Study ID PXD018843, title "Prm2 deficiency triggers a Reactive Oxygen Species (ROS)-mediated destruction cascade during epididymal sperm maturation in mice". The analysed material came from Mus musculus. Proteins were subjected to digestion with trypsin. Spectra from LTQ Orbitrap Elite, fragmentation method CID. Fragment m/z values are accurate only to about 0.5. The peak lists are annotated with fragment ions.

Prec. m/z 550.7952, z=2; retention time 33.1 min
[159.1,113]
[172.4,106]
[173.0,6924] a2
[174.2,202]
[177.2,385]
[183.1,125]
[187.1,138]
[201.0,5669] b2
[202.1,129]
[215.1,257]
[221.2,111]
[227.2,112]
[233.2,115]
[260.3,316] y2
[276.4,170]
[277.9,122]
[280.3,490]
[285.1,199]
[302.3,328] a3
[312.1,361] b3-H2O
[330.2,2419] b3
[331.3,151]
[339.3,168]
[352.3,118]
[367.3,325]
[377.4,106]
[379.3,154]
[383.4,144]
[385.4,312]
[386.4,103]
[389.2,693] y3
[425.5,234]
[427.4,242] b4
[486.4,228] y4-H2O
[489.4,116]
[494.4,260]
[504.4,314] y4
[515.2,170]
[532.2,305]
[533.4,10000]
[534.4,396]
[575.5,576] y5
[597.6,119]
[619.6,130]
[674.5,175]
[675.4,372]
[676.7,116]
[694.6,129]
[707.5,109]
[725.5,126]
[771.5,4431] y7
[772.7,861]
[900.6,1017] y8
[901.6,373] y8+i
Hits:
  SLEPVADELK, 0.99
Mods: none
Molecular formula: C48H81N11O18
Monoisotopic mass: 1099.5761 Da
Cleavages seen: 7 of 9
Organism: Mus musculus
Precursor neutral mass: 1099.576 Da
Residues the ladder does not order: S1-L2, L9-K10